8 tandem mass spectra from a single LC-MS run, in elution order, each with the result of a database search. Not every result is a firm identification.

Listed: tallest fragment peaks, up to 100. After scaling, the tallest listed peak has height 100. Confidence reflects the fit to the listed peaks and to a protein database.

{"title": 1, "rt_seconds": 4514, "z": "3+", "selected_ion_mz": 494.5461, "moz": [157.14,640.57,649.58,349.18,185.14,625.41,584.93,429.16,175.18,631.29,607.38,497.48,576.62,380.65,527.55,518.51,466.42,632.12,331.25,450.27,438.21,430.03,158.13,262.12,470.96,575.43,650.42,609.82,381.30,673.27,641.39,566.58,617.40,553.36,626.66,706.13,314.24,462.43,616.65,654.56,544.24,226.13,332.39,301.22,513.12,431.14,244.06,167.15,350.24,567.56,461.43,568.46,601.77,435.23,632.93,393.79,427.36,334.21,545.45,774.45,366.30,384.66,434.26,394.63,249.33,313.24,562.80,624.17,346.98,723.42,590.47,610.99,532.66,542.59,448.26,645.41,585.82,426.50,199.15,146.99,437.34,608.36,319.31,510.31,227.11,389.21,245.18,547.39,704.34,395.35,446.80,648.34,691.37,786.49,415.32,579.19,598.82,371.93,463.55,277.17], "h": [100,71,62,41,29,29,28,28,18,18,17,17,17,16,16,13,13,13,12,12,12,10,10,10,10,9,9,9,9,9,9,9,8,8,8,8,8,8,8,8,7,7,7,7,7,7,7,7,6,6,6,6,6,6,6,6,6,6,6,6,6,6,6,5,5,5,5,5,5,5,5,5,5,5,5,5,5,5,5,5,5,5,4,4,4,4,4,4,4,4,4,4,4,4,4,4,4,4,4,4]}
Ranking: no confident match

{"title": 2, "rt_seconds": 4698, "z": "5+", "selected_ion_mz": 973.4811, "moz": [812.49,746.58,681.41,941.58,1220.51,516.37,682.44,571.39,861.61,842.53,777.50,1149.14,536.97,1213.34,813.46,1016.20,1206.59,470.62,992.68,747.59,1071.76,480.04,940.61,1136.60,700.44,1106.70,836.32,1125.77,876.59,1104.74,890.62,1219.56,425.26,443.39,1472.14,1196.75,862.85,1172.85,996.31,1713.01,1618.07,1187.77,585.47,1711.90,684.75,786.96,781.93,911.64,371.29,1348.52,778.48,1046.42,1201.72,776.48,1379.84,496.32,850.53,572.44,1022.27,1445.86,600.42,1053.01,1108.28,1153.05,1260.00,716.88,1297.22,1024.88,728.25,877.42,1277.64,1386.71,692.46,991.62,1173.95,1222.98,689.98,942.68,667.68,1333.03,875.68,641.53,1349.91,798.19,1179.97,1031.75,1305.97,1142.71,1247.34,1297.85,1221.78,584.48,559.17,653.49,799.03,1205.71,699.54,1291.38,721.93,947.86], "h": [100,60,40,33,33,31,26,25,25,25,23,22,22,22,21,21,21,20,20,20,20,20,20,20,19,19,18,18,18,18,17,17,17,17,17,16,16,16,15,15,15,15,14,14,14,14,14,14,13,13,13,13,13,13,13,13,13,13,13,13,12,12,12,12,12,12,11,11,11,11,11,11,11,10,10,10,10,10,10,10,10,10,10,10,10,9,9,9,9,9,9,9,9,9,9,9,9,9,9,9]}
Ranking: {"R[Methyl]PC[Carbamidomethyl]FSDLTLDETYVPKPFDEKFFTFHADIC[Carbamidomethyl]TLPDTEKQIK": "20%", "RPC[Carbamidomethyl]FSD[Methyl]LTLDETYVPKPFDEKFFTFHADIC[Carbamidomethyl]TLPDTEKQIK": "15%"}
The doubt is over which residue is modified.
Explained peaks for the first candidate:
| m/z | ion |
|---|---|
| 516.37 | y4 |
| 746.58 | y6 +TE |
| 861.61 | y7 +D |
| 480.04 | y8++ +P |
| 1071.76 | y9 +L |
| 1172.85 | y10 +T |
| 1445.86 | y12 +IC[Carbamidomethyl] |
| 1220.51 | y20++ |
| 777.50 | b6 |
| 890.62 | b7 +L |
| 991.62 | b8 +T |
| 496.32 | b8++ |
| 1104.74 | b9 +L |
| 1711.90 | b14 |
| 1213.34 | b20++ |
| 940.61 | y8-H2O |
| 941.58 | y8-NH3 |
| 1201.72 | b10-H2O |
| 747.59 | y6 M+1 |
| 778.48 | b6 M+1 |
| 942.68 | y8-NH3 M+1 |
| 1173.95 | y10 M+1 |
| 1713.01 | b14 M+1 |

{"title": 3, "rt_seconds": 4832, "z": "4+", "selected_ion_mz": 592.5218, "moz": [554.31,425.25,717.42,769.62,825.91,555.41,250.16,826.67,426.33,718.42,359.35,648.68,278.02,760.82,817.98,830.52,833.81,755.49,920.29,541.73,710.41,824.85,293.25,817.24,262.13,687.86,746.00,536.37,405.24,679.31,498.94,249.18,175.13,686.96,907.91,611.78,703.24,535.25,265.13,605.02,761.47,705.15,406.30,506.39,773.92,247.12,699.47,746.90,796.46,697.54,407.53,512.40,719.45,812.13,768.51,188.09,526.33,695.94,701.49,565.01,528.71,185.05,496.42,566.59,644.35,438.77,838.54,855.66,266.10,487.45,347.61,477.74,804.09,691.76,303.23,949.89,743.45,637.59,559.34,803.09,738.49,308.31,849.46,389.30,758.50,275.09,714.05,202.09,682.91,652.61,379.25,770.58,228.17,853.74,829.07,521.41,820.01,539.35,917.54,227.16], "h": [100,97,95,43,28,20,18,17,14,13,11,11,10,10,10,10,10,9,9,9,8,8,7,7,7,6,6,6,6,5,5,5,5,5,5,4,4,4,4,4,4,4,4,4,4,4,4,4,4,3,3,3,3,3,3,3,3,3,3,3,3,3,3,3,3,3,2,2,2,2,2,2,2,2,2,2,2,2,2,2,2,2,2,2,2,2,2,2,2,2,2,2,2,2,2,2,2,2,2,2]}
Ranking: no reliable match

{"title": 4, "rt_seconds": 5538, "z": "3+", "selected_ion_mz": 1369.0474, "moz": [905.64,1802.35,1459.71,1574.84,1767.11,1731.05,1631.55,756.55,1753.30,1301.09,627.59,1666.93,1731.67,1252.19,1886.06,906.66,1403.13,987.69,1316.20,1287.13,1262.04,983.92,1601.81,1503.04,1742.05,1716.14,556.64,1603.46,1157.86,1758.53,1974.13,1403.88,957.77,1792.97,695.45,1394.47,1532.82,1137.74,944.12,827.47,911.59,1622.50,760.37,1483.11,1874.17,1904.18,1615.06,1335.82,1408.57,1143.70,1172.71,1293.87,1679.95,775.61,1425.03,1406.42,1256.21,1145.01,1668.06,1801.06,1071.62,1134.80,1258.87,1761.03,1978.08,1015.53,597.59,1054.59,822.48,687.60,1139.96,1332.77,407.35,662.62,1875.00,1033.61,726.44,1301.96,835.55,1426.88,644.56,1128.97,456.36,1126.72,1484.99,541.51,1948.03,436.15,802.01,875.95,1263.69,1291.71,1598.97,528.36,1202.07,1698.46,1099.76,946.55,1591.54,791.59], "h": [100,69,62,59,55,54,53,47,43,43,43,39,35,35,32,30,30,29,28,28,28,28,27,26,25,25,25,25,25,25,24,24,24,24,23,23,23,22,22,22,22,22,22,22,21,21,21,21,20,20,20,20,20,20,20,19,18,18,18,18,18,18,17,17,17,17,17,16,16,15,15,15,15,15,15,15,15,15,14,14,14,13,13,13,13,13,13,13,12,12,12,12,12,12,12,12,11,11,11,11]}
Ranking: {"QFLLAAEAIDDIPFGITSN[Deamidated]SDVFSKYQLDKDGVVLFK": "20%", "QFLLAAEAIDDIPFGITSNSDVFSKYQ[Deamidated]LDKDGVVLFK": "5%"}
The doubt is over which residue is modified.
Explained peaks for the first candidate:
| m/z | ion |
|---|---|
| 407.35 | y3 +LFK |
| 662.62 | y6 +GVV |
| 905.64 | y8 +KD |
| 1425.03 | y12 |
| 1886.06 | y16 |
| 1403.13 | y25++ |
| 1459.71 | y26++ +I |
| 1574.84 | y28++ +DD |
| 1631.55 | y29++ +I |
| 1666.93 | y30++ +A |
| 1731.67 | y31++ +E |
| 1767.11 | y32++ +A |
| 1802.35 | y33++ +A |
| 957.77 | b9 |
| 1601.81 | b15 |
| 756.55 | b7-NH3 |
| 827.47 | b8-NH3 |
| 1054.59 | b10-H2O |
| 1742.05 | b32-H2O++ |
| 644.56 | b6 or y6-H2O |
| 906.66 | y8 M+1 |

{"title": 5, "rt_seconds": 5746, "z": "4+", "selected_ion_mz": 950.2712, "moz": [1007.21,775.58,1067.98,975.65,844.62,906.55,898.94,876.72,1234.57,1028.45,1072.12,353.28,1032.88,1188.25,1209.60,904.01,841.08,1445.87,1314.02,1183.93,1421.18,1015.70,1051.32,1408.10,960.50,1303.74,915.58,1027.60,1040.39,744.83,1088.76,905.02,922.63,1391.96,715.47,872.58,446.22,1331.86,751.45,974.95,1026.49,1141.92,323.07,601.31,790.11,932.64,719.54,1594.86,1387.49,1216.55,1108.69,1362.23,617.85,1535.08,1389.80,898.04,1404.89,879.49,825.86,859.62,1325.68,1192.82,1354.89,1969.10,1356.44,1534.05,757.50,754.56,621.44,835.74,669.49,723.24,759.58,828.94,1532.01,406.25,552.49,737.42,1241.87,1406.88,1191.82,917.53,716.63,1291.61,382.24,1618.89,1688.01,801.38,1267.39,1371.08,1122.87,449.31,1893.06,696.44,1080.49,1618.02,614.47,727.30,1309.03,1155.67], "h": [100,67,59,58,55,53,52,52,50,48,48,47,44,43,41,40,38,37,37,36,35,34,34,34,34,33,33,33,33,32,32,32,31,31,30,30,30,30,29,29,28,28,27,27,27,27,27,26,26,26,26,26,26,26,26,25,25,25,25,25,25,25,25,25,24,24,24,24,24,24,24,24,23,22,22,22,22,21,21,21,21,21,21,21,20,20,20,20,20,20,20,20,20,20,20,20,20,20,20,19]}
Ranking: {"DLVNTFRPQVHLLPPPSEELALNELVTLTC[Propionamide]LVR": "35%"}
Explained peaks:
| m/z | ion |
|---|---|
| 775.58 | y6 |
| 876.72 | y7 +T |
| 975.65 | y8 +V |
| 1088.76 | y9 +L |
| 1331.86 | y11 +NE |
| 723.24 | y12++ +L |
| 1534.05 | b13 |
| 1234.57 | b22++ |
| 1291.61 | b23++ +N |
| 757.50 | y6-H2O |
| 859.62 | y7-NH3 |
| 1535.08 | b13 M+1 |

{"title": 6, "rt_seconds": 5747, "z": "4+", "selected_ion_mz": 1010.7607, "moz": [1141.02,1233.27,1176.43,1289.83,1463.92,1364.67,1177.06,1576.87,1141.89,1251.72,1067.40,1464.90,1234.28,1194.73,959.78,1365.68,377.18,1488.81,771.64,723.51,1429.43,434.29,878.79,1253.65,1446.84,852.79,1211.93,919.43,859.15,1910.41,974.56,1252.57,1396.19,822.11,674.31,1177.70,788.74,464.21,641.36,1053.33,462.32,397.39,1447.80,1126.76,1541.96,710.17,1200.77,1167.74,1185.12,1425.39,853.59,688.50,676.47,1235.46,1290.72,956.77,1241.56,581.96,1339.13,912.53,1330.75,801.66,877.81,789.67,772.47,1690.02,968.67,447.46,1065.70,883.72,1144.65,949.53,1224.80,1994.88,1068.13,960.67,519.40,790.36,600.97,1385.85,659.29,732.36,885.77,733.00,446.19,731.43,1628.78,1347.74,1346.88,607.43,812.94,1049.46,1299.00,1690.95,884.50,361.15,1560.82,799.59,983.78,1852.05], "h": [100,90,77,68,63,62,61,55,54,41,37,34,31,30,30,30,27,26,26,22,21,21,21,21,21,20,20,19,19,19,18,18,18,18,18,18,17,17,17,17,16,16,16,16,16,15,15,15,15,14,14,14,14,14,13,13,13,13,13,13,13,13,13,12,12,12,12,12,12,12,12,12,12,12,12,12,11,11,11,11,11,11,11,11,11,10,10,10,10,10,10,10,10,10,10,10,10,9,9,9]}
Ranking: {"FNDLGEENFQGLVLIAFSQYLQQC[Propionamide]PFDEHVKLVK": "70%"}
Explained peaks:
| m/z | ion |
|---|---|
| 723.51 | y6 |
| 852.79 | y7 +E |
| 1211.93 | y10 +PFD |
| 1385.85 | y11 +C[Propionamide] |
| 959.78 | y15++ |
| 1067.40 | y17++ +SQ |
| 1141.02 | y18++ +F |
| 1176.43 | y19++ +A |
| 1339.13 | y22++ +VLI |
| 377.18 | b3 +FND |
| 676.47 | b6 +LGE |
| 919.43 | b8 +EN |
| 1194.73 | b10 +FQ |
| 1251.72 | b11 +G |
| 1364.67 | b12 +L |
| 1576.87 | b14 +VL |
| 1690.02 | b15 +I |
| 1994.88 | b18 +AFS |
| 659.29 | b6-NH3 |
| 1049.46 | b9-NH3 |
| 1347.74 | b12-NH3 |
| 1446.84 | b13-NH3 |
| 1053.33 | b19-H2O++ |
| 1463.92 | b25++ or b13 |
| 1252.57 | b11 M+1 |
| 1365.68 | b12 M+1 |
| 1447.80 | b13-NH3 M+1 |
| 1690.95 | b15 M+1 |

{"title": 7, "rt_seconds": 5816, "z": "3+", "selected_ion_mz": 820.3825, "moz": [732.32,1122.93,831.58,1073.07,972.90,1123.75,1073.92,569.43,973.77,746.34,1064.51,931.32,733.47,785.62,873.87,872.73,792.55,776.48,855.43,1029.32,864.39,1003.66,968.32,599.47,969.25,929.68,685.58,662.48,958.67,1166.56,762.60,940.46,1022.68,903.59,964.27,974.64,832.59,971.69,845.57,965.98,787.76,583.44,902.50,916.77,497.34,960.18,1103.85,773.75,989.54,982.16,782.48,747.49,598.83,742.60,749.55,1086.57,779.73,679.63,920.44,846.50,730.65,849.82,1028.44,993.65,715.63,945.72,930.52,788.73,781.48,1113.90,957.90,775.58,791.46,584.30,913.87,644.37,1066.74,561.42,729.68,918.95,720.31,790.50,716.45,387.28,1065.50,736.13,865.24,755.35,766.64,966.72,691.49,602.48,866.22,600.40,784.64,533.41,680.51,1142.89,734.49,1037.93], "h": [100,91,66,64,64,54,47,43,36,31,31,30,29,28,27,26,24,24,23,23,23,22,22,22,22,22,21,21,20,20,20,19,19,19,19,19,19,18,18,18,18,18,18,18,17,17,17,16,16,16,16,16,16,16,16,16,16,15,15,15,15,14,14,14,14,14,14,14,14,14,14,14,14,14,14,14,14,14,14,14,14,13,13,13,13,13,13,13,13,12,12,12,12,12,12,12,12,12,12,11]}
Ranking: {"SQVSLSLSSVTTEDTAVYYC[Carbamidomethyl]AR with a sodium ion in place of a proton (+21.982 Da); the site is not settled": "90%"}
Explained peaks:
| m/z | ion |
|---|---|
| 569.43 | y4 |
| 732.32 | y5 +Y |
| 831.58 | y6 +V |
| 902.50 | y7 +A |
| 1003.66 | y8 +T |
| 929.68 | y16++ |
| 972.90 | y17++ +S |
| 1073.07 | y19++ +SL |
| 1122.93 | y20++ +V |
| 602.48 | b6 |
| 715.63 | b7 +L |
| 779.73 | b15++ |
| 733.47 | y5 M+1 |
| 832.59 | y6 M+1 |

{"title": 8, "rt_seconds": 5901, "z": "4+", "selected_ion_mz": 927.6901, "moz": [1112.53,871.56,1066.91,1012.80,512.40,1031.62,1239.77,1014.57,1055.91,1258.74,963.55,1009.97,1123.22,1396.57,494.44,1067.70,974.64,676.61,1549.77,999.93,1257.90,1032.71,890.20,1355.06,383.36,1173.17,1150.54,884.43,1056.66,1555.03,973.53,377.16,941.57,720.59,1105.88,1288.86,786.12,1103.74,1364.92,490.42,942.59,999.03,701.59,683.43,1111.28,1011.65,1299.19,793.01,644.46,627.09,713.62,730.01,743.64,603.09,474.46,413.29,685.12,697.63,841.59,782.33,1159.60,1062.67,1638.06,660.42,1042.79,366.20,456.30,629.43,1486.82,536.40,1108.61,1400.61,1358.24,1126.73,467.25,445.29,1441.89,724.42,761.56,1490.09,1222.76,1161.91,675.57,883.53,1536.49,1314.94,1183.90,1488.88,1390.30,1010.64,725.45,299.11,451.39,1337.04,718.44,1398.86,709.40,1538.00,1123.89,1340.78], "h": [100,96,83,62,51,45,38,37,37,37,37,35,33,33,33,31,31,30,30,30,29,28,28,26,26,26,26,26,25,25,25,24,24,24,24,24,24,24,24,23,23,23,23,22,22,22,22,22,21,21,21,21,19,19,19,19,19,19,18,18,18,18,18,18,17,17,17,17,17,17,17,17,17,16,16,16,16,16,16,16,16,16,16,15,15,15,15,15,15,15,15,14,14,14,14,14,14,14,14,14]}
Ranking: {"FNDLGEENFQGLVLIAFSQYLQQC[Carbamidomethyl]PFDEHVK and a sodium ion in place of a proton (+21.982 Da), position not fixed by the fragments": "90%"}
Explained peaks:
| m/z | ion |
|---|---|
| 383.36 | y3 +HVK |
| 512.40 | y4 +E |
| 871.56 | y7 +PFD |
| 1031.62 | y8 +C[Carbamidomethyl] |
| 1159.60 | y9 +Q |
| 890.20 | y14++ |
| 963.55 | y15++ +F |
| 999.03 | y16++ +A |
| 1055.91 | y17++ +I |
| 1112.53 | y18++ +L |
| 1161.91 | y19++ +V |
| 377.16 | b3 +FND |
| 490.42 | b4 +L |
| 941.57 | b8 |
| 1014.57 | y8-NH3 |
| 1032.71 | y8 M+1 |

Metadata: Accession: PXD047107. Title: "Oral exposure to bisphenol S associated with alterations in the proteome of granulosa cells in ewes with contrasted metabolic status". Taxon: Ovis aries. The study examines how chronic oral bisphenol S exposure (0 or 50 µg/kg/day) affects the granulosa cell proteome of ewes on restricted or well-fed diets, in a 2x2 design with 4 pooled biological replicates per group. Conditions of this sample: strain: Ile-de-France; material: granulosa cells from preovulatory follicles; fraction: gel band 2. Protein cleavage by trypsin. MS used: LTQ Orbitrap Velos. Expect fragment mass errors of up to 0.5 m/z.